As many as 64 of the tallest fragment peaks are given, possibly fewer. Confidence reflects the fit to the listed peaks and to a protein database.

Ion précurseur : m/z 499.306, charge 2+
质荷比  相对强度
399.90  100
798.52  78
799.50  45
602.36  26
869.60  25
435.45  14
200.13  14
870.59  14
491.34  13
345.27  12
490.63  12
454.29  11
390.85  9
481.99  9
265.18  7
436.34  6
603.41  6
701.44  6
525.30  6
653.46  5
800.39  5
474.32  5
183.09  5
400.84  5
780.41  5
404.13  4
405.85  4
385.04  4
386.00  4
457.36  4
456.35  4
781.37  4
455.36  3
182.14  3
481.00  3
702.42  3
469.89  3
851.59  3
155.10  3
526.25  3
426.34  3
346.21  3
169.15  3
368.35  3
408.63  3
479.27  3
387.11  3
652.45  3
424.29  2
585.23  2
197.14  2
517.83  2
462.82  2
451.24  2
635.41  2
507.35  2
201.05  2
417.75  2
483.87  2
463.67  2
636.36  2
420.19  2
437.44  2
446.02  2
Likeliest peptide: KAPVKEPTK
Match confidence: firm, 99%
Chemical formula: C45H80N12O13
Intensity explained: 73%
Bonds covered: 6 of 8
Measured neutral mass: 996.597 Da
Identified fragments: 345.27 is y3, 474.32 is y4, 602.36 is y5, 701.44 is y6, 798.52 is y7, 399.90 is y7²⁺, 869.60 is y8, 435.45 is y8²⁺, 200.13 is b2, 653.46 is b6, 456.35 is y4-H2O, 457.36 is y4-NH3, 780.41 is y7-H2O, 390.85 is y7-H2O²⁺, 182.14 is b2-H2O, 183.09 is b2-NH3, 507.35 is b5-NH3, 635.41 is b6-H2O, 368.35 is a4, 490.63 is prec-H2O²⁺, 603.41 is y5 M+1, 702.42 is y6 M+1, 799.50 is y7 M+1, 870.59 is y8 M+1

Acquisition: Sample conditions: organism: enrichment culture (Acetobacterium wieringae and Comamonas sp.); material: cells; medium: H2/bicarbonate minimal medium; treatment: no isoprene; time: 10 days. enzyme=trypsin. Fragment spectra were generated by HCD and measured on Orbitrap Fusion Lumos. Fragments were measured at unit resolution, so match them within 0.5 m/z.